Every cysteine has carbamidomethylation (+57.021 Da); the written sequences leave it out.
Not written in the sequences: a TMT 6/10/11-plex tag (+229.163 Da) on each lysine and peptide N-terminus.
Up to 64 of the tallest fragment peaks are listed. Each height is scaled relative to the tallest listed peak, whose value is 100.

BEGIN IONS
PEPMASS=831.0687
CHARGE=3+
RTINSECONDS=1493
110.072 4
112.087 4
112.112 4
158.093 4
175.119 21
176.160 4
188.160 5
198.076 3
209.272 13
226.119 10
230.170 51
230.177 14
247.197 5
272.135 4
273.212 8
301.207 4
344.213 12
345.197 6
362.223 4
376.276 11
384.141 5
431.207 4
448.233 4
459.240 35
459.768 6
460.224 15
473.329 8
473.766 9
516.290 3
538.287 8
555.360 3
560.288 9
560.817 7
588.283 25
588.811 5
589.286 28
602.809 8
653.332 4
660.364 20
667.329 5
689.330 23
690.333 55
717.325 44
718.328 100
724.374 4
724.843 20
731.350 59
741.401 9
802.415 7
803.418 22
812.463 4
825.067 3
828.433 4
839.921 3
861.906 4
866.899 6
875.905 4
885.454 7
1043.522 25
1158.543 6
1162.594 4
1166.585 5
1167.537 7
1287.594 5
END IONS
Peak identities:
R-NH3 immonium	112.087
y1-NH3	158.093
y1	175.119
intact tag	230.170
y2-NH3	272.135
b1	345.197
b2	460.224
b4^2+	473.766
y4	516.290
b5^2+	538.287
b6^2+	602.809
b7^2+	667.329
y6-NH3	724.374
b8^2+	724.843
y6	741.401
precursor-H2O^3+	825.067
y7	828.433
b12-H2O^2+	866.899
b12^2+	875.905
y8	885.454
y10	1043.522
y11	1158.543
y12	1287.594
Ranked matches:
- DDKEEEEDGTGSPQLNNR, secure
Mods: only the fixed ones; Formula: C95[13C]8H165N27[15N]2O42; Mass error: -1.3 ppm; Matched intensity: 28%; Cleavages seen: 12 of 17; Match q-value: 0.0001; Protein: Beta-arrestin-1 (ARRB1, P49407); Protein positions: 401-418; Neutral mass: 2490.184 Da; Order not shown by the fragments: K3-E4, G9-T10, P13-Q14, L15-N17

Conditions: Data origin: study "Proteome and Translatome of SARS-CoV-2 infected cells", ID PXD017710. Organism: Homo sapiens. Sample conditions: run type: fraction series; material: cells; fraction: 1. The peptides result from digestion with trypsin. Mass spectrometer Q Exactive HF, fragmentation HCD.